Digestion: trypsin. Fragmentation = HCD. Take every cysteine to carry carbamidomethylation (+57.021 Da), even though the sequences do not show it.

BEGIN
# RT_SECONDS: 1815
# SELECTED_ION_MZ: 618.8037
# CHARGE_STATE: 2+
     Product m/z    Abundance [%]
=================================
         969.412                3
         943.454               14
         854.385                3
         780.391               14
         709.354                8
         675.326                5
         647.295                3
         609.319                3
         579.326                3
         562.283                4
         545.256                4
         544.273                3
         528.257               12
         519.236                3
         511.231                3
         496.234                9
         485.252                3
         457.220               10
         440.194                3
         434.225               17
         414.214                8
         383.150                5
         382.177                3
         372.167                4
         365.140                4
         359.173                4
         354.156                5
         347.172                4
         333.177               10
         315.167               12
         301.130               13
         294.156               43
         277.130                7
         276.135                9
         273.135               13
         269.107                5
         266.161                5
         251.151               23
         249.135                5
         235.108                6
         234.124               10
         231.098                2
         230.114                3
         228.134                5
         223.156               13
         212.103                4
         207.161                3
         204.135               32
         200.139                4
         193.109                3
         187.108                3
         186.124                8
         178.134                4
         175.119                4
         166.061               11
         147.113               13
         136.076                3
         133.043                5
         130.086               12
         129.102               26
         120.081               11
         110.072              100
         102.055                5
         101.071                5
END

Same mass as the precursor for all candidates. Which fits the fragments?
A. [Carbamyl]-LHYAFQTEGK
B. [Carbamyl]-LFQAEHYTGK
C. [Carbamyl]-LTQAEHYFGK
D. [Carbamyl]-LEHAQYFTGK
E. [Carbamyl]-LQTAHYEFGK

A, sequence [Carbamyl]-LHYAFQTEGK. b and y ion matches: 12 for A, 2 for B, 2 for C, 2 for D and 2 for E.

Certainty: secure, 99%
Assignments:
101.07 → immonium Q
102.06 → immonium E
110.07 → immonium H
120.08 → immonium F
129.10 → a1
130.09 → y1-NH3
136.08 → immonium Y
147.11 → y1
186.12 → y2-H2O
187.11 → y2-NH3
204.14 → y2
212.10 → int QT-H2O
230.11 → int QT
231.10 → int TE
235.11 → int YA
266.16 → a2
273.14 → y5-NH3++
276.14 → int FQ
294.16 → b2
301.13 → int HY
315.17 → y3-H2O
333.18 → y3
347.17 → int AFQ
372.17 → int HYA
382.18 → int YAF
434.23 → y4
457.22 → b3
519.24 → int HYAF
528.26 → b4
544.27 → y5-H2O
545.26 → y5-NH3
562.28 → y5
675.33 → b5
709.35 → y6
780.39 → y7
943.45 → y8